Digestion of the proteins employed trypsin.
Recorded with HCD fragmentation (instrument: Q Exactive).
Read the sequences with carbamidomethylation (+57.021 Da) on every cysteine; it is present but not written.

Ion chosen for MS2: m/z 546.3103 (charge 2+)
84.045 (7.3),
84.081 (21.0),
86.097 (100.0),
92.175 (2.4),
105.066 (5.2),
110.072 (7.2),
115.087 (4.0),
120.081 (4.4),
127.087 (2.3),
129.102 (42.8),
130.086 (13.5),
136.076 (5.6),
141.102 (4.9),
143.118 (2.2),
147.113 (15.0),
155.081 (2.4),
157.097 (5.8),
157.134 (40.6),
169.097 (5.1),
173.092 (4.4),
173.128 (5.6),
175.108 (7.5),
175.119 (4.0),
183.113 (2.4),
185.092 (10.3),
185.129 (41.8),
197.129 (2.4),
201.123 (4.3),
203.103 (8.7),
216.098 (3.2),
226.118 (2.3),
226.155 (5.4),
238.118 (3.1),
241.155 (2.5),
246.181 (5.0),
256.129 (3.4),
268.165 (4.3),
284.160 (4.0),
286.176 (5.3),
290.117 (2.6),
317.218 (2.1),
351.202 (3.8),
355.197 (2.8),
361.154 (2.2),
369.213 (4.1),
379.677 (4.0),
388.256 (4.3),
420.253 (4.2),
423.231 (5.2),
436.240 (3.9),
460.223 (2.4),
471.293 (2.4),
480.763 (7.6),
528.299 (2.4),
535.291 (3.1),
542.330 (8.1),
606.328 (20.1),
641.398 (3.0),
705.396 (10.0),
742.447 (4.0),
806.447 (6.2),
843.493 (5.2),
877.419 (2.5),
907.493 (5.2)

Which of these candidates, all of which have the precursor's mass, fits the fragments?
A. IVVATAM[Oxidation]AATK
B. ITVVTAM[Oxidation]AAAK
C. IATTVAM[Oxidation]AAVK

Option C: IATTVAM[Oxidation]AAVK. Ion matches (b and y): 1 for A, 1 for B and 11 for C.

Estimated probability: 99%
Marked peaks:
K-NH3 immonium	84.081
L/I immonium	86.097
y1-H2O	129.102
y1-NH3	130.086
y1	147.113
internal AT-H2O	155.081
a2	157.134
internal AT	173.092
internal TV-CO	173.128
internal TT-CO	175.108
internal TV-H2O	183.113
internal TT-H2O	185.092
b2	185.129
internal TV	201.123
internal TT	203.103
y2	246.181
b3-H2O	268.165
b3	286.176
internal AM[Oxidation]A	290.117
y3	317.218
internal AM[Oxidation]AA	361.154
b4-H2O	369.213
y4	388.256
y5-CH4SO	471.293
y10-H2O(2+)	480.763
y5	535.291
y6-CH4SO	542.330
y6	606.328
y7-CH4SO	641.398
y7	705.396
y8-CH4SO	742.447
y8	806.447
y9-CH4SO	843.493
y9	907.493